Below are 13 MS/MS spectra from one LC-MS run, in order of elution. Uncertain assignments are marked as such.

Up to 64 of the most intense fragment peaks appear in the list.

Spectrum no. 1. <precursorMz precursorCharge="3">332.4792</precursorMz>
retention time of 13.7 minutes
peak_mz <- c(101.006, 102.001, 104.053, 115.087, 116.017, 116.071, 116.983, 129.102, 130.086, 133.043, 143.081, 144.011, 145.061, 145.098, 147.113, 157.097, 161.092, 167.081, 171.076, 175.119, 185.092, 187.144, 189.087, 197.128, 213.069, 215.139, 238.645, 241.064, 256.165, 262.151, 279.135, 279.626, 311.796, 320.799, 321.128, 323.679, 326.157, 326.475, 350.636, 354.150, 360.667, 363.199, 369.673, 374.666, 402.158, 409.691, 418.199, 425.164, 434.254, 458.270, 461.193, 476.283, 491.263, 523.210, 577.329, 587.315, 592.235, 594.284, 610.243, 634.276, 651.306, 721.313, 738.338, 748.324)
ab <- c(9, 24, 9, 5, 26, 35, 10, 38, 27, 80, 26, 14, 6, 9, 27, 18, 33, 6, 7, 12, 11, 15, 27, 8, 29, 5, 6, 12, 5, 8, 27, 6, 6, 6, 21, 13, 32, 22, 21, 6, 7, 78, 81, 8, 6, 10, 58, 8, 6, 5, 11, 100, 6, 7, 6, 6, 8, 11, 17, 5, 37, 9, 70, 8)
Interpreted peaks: Imm-M = 104.053, y1-18 = 129.102, y1-17 = 130.086, a1 = 133.043, internal-SG = 145.061, y1 = 147.113, internal-PS-28 = 157.097, internal-PS-18 = 167.081, internal-PS = 185.092, y7^3+ = 279.135, y5^2+ = 326.157, p-18^3+ = 326.475, b6-18^2+ = 350.636, y6-18^2+ = 360.667, y6^2+ = 369.673, y7^2+ = 418.199, b7^2+ = 425.164, y3 = 434.254, internal-SGC(+57.02)R = 461.193, y4 = 594.284, y5-17 = 634.276, y5 = 651.306, y6-17 = 721.313, y6 = 738.338
Proposed peptides:
1. C(+57.02)PSGC(+57.02)RMK - firm

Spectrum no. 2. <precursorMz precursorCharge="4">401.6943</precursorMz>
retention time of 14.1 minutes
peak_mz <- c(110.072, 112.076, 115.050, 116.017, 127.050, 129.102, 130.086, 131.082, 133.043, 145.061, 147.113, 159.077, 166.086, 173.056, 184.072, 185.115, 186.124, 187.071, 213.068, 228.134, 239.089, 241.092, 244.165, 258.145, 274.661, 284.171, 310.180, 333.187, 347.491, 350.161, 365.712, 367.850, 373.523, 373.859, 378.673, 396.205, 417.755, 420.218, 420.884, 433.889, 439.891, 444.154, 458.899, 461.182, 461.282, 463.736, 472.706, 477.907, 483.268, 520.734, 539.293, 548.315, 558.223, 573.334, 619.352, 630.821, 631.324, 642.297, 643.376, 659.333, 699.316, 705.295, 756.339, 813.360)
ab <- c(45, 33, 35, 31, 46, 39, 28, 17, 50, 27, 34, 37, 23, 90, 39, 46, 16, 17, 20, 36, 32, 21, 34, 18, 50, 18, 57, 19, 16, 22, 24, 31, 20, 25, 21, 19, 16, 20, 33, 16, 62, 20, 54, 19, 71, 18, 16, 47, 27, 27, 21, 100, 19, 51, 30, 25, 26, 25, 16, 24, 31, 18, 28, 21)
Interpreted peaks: y1-18 = 129.102, y1-17 = 130.086, a2 = 145.061, y1 = 147.113, b2 = 173.056, y5^2+ = 274.661, y6^2+ = 310.180, y8^2+ = 396.205, y14^3+ = 420.884, y15^3+ = 439.891, y16^3+ = 458.899, y4 = 461.282, y17^3+ = 477.907, y5 = 548.315, y6 = 619.352, y14^2+ = 630.821, y14^2+ M+1 = 631.324, y15^2+ = 659.333, b11 = 813.360
Proposed peptides:
1. GN(+0.98)GGGGGRAGAGDASGTRK - firm

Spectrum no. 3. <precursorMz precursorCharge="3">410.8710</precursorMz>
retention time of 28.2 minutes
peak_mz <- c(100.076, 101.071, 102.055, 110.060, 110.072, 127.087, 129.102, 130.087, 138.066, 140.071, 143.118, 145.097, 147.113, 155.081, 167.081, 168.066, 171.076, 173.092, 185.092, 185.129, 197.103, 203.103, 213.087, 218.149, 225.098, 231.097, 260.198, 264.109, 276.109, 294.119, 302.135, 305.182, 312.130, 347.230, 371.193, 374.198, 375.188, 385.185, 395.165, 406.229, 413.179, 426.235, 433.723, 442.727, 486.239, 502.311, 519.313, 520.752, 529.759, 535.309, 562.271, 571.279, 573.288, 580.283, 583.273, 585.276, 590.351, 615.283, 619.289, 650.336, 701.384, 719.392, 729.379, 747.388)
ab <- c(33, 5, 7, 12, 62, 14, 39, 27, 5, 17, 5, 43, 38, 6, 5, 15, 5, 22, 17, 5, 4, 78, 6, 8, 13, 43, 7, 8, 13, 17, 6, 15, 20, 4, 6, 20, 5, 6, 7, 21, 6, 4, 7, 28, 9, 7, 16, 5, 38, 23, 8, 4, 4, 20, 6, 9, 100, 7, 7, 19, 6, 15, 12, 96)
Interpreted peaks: Imm-H = 110.072, y1-18 = 129.102, y1-17 = 130.087, a2 = 145.097, y1 = 147.113, b2-18 = 155.081, b2 = 173.092, internal-PN(+0.98)-28 = 185.092, internal-SH-28 = 197.103, internal-PN(+0.98) = 213.087, internal-SH = 225.098, y2 = 260.198, internal-SSH-18 = 294.119, internal-SSH = 312.130, y3 = 347.230, y7^2+ = 374.198, internal-TSSH = 413.179, y8-18^2+ = 433.723, y8^2+ = 442.727, y9^2+ = 486.239, y10-18^2+ = 520.752, y10^2+ = 529.759, y5 = 535.309, y11-18^2+ = 571.279, y11^2+ = 580.283, y6 = 650.336, y7-18 = 729.379, y7 = 747.388
Proposed peptides:
1. ATSSHPN(+0.98)STSLK - firm

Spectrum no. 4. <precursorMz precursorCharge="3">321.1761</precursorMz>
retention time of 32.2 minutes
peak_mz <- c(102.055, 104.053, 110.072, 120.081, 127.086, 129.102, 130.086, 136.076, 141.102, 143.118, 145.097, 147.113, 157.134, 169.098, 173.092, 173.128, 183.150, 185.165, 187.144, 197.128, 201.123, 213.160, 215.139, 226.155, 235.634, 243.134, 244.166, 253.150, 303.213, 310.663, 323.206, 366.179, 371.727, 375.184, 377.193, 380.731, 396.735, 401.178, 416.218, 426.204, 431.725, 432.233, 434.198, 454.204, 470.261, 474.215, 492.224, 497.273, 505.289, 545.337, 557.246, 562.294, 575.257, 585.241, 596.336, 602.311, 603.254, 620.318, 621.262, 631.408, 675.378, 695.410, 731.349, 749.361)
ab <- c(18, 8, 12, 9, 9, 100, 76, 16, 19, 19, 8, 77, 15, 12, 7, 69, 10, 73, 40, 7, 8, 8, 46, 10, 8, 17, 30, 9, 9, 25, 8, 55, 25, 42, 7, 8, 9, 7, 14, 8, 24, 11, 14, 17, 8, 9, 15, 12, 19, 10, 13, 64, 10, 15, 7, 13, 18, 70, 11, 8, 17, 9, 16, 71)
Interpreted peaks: Imm-E = 102.055, Imm-M = 104.053, y1-18 = 129.102, y1-17 = 130.086, y1 = 147.113, a2 = 185.165, b2 = 213.160, y4^2+ = 253.150, y5^2+ = 310.663, y6-18^2+ = 366.179, y6^2+ = 375.184, internal-EN(+0.98)R = 401.178, y7^2+ = 431.725, internal-N(+0.98)RAM = 474.215, y4 = 505.289, y5 = 620.318, y6-18 = 731.349, y6 = 749.361
Proposed peptides:
1. VIEN(+0.98)RAMK - firm

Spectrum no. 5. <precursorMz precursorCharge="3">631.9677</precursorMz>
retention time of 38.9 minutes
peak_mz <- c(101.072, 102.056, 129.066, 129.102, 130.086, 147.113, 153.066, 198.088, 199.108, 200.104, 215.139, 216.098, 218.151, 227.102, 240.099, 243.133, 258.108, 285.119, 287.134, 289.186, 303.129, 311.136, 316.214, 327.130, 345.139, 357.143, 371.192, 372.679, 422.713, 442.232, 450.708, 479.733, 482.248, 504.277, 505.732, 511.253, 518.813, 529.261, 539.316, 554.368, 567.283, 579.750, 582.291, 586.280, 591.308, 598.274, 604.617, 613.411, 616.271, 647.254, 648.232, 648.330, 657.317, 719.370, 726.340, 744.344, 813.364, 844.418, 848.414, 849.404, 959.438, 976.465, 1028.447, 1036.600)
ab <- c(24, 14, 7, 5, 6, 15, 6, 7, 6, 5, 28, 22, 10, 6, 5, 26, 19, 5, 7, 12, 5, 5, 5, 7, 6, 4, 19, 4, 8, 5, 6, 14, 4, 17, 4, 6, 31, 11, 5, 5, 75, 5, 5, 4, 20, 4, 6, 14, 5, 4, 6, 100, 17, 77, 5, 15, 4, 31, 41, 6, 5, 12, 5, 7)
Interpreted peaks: Imm-Q = 101.072, Imm-E = 102.056, internal-GA = 129.066, y1-18 = 129.102, y1-17 = 130.086, y1 = 147.113, internal-SQ-18 = 198.088, internal-QA = 200.104, a2 = 215.139, internal-SQ = 216.098, y2 = 218.151, internal-EQ-18 = 240.099, b2 = 243.133, internal-EQ = 258.108, internal-SSQ-18 = 285.119, internal-QAS = 287.134, y3 = 289.186, internal-SSQ = 303.129, internal-SQE-18 = 327.130, internal-SQE = 345.139, b3 = 371.192, b4 = 442.232, y10-18^2+ = 479.733, y5 = 504.277, b5-18 = 511.253, b5 = 529.261, b6 = 586.280, y6 = 591.308, y7 = 648.330, b7 = 657.317, y8 = 719.370, b8-18 = 726.340, b8 = 744.344, b9-18 = 813.364, y9 = 848.414, y10-17 = 959.438, y10 = 976.465, b11-18 = 1028.447
Proposed peptides:
1. LEQASGASSSQEAGSSQAAK - firm

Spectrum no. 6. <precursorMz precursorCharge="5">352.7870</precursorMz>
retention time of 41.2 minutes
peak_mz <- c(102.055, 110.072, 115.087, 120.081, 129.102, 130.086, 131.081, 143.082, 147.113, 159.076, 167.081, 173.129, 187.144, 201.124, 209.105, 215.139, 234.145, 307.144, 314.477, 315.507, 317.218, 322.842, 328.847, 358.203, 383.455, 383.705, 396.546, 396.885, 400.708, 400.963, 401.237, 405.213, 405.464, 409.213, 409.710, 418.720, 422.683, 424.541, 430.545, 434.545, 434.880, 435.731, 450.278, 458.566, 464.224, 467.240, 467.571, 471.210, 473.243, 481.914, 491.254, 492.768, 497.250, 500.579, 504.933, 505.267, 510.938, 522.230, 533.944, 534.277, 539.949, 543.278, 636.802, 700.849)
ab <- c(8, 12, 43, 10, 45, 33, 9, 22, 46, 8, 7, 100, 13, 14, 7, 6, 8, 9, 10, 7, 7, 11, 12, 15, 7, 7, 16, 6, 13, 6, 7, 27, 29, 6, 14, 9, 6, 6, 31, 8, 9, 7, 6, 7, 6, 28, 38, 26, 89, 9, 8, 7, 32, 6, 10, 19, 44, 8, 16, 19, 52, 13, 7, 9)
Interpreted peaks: Imm-E = 102.055, a2 = 115.087, y1-18 = 129.102, y1-17 = 130.086, b2 = 143.082, y1 = 147.113, y3 = 317.218, y9^3+ = 358.203, y10^3+ = 396.546, y7^2+ = 401.237, y12^3+ = 473.243, y13^3+ = 510.938, y14^3+ = 539.949, y12-17^2+ = 700.849
Proposed peptides:
1. AASLTEDRDRGRDAVK - firm

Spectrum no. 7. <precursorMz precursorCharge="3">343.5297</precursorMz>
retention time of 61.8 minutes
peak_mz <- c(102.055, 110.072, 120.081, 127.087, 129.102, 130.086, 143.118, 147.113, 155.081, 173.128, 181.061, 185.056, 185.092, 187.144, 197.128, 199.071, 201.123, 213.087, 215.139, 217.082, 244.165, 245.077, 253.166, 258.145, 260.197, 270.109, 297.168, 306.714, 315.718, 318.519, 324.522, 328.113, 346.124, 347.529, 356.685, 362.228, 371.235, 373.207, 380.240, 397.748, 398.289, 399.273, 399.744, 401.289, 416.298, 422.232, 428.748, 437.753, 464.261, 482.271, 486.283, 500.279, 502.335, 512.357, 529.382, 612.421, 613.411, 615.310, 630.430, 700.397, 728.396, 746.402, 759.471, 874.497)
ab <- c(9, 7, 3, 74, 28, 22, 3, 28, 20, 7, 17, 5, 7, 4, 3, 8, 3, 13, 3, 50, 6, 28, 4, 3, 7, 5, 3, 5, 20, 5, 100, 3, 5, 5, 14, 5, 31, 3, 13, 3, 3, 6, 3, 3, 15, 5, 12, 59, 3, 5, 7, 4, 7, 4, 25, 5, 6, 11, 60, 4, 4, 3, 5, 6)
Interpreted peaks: Imm-E = 102.055, a2 = 127.087, y1-18 = 129.102, y1-17 = 130.086, y1 = 147.113, b2 = 155.081, internal-PD-28 = 185.092, internal-TL-28 = 187.144, internal-TL-18 = 197.128, internal-PD = 213.087, internal-TL = 215.139, internal-DE-28 = 217.082, internal-DE = 245.077, y2 = 260.197, b3 = 270.109, y5-18^2+ = 306.714, y5^2+ = 315.718, y8^3+ = 324.522, internal-DET-18 = 328.113, internal-DET = 346.124, y6-18^2+ = 371.235, y6^2+ = 380.240, y3-18 = 398.289, y3-17 = 399.273, y3 = 416.298, y7-18^2+ = 428.748, y7^2+ = 437.753, y8^2+ = 486.283, internal-ETLR = 500.279, y4-17 = 512.357, y4 = 529.382, y5-18 = 612.421, y5 = 630.430, y6 = 759.471, y7 = 874.497
Proposed peptides:
1. GPDETLRIK - firm

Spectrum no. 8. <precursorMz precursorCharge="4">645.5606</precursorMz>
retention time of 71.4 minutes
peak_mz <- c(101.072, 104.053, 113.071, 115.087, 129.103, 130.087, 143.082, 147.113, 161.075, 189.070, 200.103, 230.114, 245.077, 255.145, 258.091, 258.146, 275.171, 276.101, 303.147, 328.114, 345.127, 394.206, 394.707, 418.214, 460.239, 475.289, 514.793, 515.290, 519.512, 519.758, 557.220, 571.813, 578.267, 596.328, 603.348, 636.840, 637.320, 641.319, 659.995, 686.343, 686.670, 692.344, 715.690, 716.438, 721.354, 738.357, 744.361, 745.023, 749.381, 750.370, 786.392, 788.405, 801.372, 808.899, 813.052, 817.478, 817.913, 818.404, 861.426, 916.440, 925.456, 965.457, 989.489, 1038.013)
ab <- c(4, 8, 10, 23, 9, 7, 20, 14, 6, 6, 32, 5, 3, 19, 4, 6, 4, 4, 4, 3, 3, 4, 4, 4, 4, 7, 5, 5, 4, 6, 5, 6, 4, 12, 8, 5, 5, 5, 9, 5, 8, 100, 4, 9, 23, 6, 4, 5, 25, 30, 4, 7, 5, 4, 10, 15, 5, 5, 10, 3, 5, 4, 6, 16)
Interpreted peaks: Imm-Q = 101.072, Imm-M = 104.053, a2 = 115.087, y1-18 = 129.103, y1-17 = 130.087, b2 = 143.082, y1 = 147.113, internal-GM-28 = 161.075, internal-GM = 189.070, b3 = 200.103, internal-GMS-18 = 258.091, y2-18 = 258.146, internal-GMS = 276.101, y4 = 460.239, y11^2+ = 571.813, internal-PGAQSH = 578.267, y19^3+ = 659.995, y20^3+ = 692.344, y21^3+ = 721.354, y14^2+ = 749.381, y22^3+ = 750.370, y15-18^2+ = 808.899, y24^3+ = 813.052, y15^2+ = 817.913, y16^2+ = 861.426, y17^2+ = 925.456, y19^2+ = 989.489, y20^2+ = 1038.013
Proposed peptides:
1. AAGMSSPGAQSHPEELPRGASTPSEK - firm

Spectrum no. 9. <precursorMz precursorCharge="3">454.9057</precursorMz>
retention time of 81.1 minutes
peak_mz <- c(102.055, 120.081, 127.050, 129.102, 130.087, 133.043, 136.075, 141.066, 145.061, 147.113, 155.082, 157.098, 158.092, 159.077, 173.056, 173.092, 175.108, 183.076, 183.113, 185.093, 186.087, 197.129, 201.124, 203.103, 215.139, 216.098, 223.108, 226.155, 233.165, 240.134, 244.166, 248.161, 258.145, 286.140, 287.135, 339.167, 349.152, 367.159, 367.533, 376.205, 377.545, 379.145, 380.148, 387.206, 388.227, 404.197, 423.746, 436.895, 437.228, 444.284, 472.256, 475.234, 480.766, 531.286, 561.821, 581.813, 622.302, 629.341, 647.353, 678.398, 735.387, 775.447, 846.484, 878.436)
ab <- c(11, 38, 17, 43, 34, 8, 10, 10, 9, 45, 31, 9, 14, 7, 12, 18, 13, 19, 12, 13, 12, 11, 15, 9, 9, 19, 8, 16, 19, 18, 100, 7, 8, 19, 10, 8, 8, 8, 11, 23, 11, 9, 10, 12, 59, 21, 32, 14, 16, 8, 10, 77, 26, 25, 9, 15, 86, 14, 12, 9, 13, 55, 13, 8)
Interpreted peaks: a1 = 102.055, Imm-F = 120.081, y1-18 = 129.102, y1-17 = 130.087, y1 = 147.113, a2 = 173.092, b2-18 = 183.076, internal-TNA = 287.135, y6^2+ = 388.227, y7^2+ = 423.746, y8-17^2+ = 472.256, y8^2+ = 480.766, y9^2+ = 531.286, y10^2+ = 581.813, internal-PFRLN(+0.98) = 629.341, y5 = 678.398, y6 = 775.447, y7 = 846.484
Proposed peptides:
1. EATTNAPFRLN(+0.98)K - firm

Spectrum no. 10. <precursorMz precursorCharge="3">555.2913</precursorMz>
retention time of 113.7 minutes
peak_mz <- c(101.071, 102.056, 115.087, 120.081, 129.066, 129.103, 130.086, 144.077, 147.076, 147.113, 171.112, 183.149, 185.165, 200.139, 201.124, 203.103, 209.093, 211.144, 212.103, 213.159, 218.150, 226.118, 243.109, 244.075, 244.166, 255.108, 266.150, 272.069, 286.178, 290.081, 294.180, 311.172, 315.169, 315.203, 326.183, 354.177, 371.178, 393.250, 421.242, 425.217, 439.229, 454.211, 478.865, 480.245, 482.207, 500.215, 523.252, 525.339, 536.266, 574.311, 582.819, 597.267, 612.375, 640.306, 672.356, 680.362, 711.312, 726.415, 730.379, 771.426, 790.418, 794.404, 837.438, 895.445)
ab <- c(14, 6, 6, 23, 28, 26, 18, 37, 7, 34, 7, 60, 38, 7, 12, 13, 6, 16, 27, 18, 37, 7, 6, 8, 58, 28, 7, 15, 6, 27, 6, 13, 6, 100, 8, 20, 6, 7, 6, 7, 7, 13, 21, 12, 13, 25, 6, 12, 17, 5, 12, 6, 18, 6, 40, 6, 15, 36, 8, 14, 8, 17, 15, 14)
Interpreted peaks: Imm-Q = 101.071, a1 = 102.056, y1-18 = 129.103, y1-17 = 130.086, y1 = 147.113, y2-18 = 200.139, y2-17 = 201.124, y2 = 218.150, b2-18 = 272.069, b2 = 290.081, internal-PNV = 311.172, y3 = 315.203, internal-PNVQ = 439.229, b4-18 = 482.207, b4 = 500.215, y5 = 525.339, y11-17^2+ = 574.311, y11^2+ = 582.819, b5 = 597.267, y6 = 612.375, internal-PNVQNS = 640.306, b6 = 711.312, y7 = 726.415, y8-17 = 837.438
Proposed peptides:
1. EC(+57.02)PIPNVQNSPIPAK - good

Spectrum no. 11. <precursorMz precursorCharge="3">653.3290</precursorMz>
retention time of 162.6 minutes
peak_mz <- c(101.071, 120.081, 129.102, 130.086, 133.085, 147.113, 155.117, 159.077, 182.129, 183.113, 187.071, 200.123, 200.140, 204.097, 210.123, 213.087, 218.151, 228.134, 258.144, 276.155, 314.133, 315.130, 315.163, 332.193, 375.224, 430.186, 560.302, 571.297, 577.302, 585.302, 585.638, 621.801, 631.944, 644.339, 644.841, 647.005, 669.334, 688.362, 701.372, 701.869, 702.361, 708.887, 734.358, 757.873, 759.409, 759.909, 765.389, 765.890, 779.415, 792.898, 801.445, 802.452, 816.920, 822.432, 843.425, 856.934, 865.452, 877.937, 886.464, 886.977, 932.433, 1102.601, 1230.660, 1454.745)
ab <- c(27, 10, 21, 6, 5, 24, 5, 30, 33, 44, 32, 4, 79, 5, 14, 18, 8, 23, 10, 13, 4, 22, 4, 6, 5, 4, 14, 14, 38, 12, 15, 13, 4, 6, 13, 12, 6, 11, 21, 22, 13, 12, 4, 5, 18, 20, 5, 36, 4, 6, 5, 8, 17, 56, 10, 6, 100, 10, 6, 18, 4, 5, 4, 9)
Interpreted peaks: Imm-Q = 101.071, y1-18 = 129.102, y1-17 = 130.086, y1 = 147.113, a2 = 159.077, b2 = 187.071, y2-18 = 200.140, y2 = 218.151, b3 = 315.130, y3-17 = 315.163, y3 = 332.193, y5 = 560.302, y11^2+ = 644.339, y6 = 688.362, y12^2+ = 701.372, y12^2+ M+1 = 701.869, y13^2+ = 765.890, y7 = 801.445, y14^2+ = 822.432, y15-17^2+ = 877.937, y15^2+ = 886.464
Proposed peptides:
1. DAQLQ(+0.98)NARC(+57.02)VLQIDNAK - tentative
2. DAQLQN(+0.98)ARC(+57.02)VLQIDNAK - speculative

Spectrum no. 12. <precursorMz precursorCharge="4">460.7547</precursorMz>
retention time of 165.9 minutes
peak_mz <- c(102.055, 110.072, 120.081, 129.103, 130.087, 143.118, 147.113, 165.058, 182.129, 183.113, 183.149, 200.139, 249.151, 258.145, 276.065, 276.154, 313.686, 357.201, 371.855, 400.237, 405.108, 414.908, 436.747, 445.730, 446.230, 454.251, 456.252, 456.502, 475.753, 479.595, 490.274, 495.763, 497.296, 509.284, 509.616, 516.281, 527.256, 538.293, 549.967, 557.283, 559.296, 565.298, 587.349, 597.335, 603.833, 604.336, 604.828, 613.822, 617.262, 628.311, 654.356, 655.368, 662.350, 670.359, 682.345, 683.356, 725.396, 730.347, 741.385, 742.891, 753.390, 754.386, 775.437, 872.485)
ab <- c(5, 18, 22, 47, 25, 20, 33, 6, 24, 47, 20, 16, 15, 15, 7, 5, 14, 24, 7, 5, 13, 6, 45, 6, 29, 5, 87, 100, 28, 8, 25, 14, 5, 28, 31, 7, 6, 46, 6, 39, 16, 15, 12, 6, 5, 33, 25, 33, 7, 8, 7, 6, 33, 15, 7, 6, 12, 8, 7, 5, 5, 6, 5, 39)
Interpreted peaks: Imm-E = 102.055, y1-18 = 129.103, y1-17 = 130.087, y1 = 147.113, a2 = 200.139, y2-18 = 258.145, y2 = 276.154, y10^3+ = 414.908, y7^2+ = 436.747, p-18^4+ = 456.252, p-17^4+ = 456.502, b9-18^2+ = 475.753, y12^3+ = 490.274, y13^3+ = 509.284, y13^3+ M+1 = 509.616, y14^3+ = 538.293, b15^3+ = 565.298, internal-PERTI = 597.335, y5 = 662.350, b7 = 754.386, y6 = 775.437, y7 = 872.485
Proposed peptides:
1. QVSGPERTIPITREEK - firm

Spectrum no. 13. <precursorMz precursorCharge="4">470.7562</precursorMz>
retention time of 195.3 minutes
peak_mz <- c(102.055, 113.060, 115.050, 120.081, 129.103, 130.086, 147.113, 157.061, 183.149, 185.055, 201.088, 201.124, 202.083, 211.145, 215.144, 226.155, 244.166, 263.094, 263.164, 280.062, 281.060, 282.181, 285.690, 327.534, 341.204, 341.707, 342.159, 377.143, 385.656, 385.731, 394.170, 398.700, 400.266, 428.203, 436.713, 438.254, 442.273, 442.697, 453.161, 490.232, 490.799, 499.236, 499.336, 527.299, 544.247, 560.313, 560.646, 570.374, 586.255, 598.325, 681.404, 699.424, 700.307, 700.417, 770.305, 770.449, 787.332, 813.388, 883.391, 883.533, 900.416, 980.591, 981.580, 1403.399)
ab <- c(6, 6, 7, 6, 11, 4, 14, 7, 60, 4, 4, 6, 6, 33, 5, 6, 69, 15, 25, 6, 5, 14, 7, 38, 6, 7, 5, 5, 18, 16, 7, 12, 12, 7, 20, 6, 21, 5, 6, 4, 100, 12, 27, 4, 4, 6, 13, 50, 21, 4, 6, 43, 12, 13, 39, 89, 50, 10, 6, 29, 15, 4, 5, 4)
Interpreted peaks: Imm-E = 102.055, y1-18 = 129.103, y1-17 = 130.086, y1 = 147.113, internal-LP-28 = 183.149, b2-17 = 185.055, internal-AE = 201.088, b2 = 202.083, internal-LP = 211.145, y2-18 = 226.155, y2 = 244.166, internal-PLA = 282.181, y5^2+ = 285.690, y9^3+ = 327.534, y6-18^2+ = 341.204, b7-17^2+ = 385.656, y7^2+ = 385.731, b7^2+ = 394.170, y3 = 400.266, y8^2+ = 442.273, b9-18^2+ = 490.232, y9^2+ = 490.799, b9^2+ = 499.236, y4 = 499.336, b5 = 544.247, y15^3+ = 560.313, y5 = 570.374, y16^3+ = 598.325, y6-18 = 681.404, y6 = 699.424, b7-17 = 770.305, y7 = 770.449, b7 = 787.332, b8-17 = 883.391, y8 = 883.533, b8 = 900.416, y9 = 980.591
Proposed peptides:
1. SNGREQDLPLAEAVRPK - firm

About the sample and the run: Organism(s): Homo sapiens. Digestion: trypsin. Fragmentation was carried out by HCD.